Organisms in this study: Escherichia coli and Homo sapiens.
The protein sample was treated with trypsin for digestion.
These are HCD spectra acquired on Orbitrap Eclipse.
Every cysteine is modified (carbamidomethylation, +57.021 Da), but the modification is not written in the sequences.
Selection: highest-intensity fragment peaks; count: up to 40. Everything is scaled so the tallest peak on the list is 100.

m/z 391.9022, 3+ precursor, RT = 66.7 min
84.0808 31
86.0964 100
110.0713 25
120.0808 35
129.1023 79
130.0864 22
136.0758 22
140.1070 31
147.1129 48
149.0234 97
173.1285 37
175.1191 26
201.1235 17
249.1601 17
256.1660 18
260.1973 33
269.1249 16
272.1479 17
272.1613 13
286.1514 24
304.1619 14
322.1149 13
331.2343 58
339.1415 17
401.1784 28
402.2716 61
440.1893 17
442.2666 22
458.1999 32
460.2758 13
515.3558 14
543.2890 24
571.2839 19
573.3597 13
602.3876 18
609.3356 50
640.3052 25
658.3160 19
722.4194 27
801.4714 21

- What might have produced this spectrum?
  IMKDILEK[+56.0262]K 90%

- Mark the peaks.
  86.0964: immonium L/I
129.1023: y1-H2O
331.2343: y2
147.1129: y1
84.0808: immonium K-NH3
442.2666: y3-H2O
130.0864: y1-NH3
801.4714: y6
573.3597: y4
460.2758: y3